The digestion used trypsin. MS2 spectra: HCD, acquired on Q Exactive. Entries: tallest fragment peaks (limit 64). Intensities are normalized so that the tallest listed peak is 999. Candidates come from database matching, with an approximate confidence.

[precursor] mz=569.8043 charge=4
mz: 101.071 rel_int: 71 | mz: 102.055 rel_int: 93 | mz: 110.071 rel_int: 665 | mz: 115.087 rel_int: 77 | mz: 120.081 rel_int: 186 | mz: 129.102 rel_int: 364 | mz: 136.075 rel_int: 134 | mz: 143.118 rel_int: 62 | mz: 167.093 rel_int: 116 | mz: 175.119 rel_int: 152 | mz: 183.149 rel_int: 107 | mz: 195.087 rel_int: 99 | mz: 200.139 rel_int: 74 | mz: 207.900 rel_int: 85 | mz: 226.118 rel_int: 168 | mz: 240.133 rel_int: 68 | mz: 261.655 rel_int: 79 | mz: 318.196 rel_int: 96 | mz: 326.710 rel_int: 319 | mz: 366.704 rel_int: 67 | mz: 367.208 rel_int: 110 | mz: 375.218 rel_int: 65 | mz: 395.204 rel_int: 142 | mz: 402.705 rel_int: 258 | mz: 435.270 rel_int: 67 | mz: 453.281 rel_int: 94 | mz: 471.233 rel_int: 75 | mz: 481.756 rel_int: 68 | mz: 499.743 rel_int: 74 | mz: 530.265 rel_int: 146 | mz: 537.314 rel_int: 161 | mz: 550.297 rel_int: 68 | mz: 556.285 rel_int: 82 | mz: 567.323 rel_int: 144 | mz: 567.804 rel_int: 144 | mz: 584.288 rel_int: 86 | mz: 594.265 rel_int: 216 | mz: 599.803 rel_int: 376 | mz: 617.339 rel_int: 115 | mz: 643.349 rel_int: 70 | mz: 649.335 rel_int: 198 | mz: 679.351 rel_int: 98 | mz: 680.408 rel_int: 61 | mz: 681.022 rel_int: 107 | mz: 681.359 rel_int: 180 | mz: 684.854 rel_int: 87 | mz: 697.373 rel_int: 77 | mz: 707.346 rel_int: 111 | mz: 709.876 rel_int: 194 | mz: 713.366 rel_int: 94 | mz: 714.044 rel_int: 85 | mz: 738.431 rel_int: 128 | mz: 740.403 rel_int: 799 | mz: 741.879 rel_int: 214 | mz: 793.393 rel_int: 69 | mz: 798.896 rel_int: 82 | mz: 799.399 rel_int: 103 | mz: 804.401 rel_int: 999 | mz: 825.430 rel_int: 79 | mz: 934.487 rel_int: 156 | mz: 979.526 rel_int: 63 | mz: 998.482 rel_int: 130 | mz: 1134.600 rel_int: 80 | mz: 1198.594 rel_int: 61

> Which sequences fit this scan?
- PQKVNINGGAVSLGHPIGM[+15.9949]SGAR [99%]

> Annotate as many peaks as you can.
m/z 804.401: y8
m/z 740.403: y8-CH4SO
m/z 110.071: Imm-H
m/z 599.803: y12 2+
m/z 402.705: y8 2+
m/z 594.265: y6
m/z 741.879: y16 2+
m/z 649.335: y13 2+
m/z 709.876: y16-CH4SO 2+
m/z 226.118: b2
m/z 934.487: y10-CH4SO
m/z 175.119: y1
m/z 530.265: y6-CH4SO
m/z 567.323: b5
m/z 567.804: y12-CH4SO 2+
m/z 395.204: int. SLGH
m/z 998.482: y10
m/z 167.093: int. GH-CO
m/z 617.339: y13-CH4SO 2+
m/z 707.346: y7
m/z 799.399: y17 2+ iso1
m/z 195.087: int. GH
m/z 453.281: b4
m/z 713.366: y15 2+
m/z 684.854: y14 2+
m/z 798.896: y17 2+
m/z 556.285: y11 2+
m/z 1134.600: y12-CH4SO
m/z 471.233: y9 2+
m/z 499.743: y10 2+
m/z 101.071: Imm-Q
m/z 643.349: y7-CH4SO
m/z 550.297: b5-NH3
m/z 481.756: b10-NH3 2+
m/z 435.270: b4-H2O
m/z 979.526: b10
m/z 680.408: b6
m/z 1198.594: y12

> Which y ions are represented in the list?
y1, y6, y7, y8, y9, y10, y11, y12, y13, y14, y15, y16 and y17.

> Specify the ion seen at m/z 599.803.
The ion y12 2+ gives the peak at m/z 599.803; it corresponds to the last 12 residues (SLGHPIGMSGAR), charge 2+.

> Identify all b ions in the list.
b2, b4, b5, b6 and b10.

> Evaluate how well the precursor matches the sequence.
The m/z should be 569.8037 in theory, so the error is +1.1 ppm.